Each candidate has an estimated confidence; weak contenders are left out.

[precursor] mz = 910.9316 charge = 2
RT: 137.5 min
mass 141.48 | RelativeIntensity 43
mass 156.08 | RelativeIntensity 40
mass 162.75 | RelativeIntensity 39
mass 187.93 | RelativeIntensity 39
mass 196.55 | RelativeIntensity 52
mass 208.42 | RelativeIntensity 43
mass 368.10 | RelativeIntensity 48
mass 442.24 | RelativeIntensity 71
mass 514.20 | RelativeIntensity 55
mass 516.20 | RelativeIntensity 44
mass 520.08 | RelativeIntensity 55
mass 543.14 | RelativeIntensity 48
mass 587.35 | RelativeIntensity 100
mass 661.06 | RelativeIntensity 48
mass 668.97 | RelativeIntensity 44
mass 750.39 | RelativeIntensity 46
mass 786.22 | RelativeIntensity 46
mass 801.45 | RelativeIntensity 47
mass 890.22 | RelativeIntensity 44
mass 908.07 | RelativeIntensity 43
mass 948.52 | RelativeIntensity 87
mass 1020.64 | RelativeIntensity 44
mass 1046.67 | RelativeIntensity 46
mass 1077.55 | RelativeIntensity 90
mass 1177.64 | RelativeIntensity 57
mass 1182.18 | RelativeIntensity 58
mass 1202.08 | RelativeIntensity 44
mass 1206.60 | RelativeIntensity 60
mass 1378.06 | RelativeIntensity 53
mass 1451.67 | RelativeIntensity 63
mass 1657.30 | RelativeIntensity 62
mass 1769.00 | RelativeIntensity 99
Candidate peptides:
1. AGLEDEEEFVDILGER (fairly high)
Monoisotopic mass: 1819.8476 Da
Precursor mass error: +0.6 ppm
Matched intensity: 22%
Backbone bonds with an ion: 5 of 15
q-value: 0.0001
Protein match: Dihydroxyacetone phosphate acyltransferase-like (gnpat2, A0A671WQ32)
Organism: Sparus aurata
Measured neutral mass: 1819.849 Da
Order not shown by the fragments: A1-E6, V10-D11, I12-R16
Ion assignments: y5 587.35, y7 801.45, y8 948.52, y9 1077.55, y10 1206.60

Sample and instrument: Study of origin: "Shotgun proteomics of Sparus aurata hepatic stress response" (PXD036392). Organism of origin: Sparus aurata. The sample: material: liver; trial: hypoxia; time: 48 h. Digestion protease: trypsin. The instrument used was Q Exactive.